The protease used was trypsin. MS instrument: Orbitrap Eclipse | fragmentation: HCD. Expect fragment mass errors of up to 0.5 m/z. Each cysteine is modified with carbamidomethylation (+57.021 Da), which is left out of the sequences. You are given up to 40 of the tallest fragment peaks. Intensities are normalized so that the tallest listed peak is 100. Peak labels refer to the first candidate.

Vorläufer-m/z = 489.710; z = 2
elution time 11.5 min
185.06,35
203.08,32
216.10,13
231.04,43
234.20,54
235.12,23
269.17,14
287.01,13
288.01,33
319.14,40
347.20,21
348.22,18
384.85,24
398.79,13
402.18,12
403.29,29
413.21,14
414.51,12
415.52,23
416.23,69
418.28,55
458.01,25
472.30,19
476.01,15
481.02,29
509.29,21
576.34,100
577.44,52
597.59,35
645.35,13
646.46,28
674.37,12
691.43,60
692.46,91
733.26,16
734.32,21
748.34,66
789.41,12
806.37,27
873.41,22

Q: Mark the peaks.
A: 319.14 y3, 418.28 y4, 576.34 y6, 691.43 y7, 748.34 y8, 231.04 b2, 288.01 b3, 472.30 y5-NH3, 203.08 a2, 481.02 precursor-H2O++

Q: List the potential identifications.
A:
- DDGDSAVGSR	very strong

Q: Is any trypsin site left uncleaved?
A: It has none.

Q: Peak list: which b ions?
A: b2 and b3.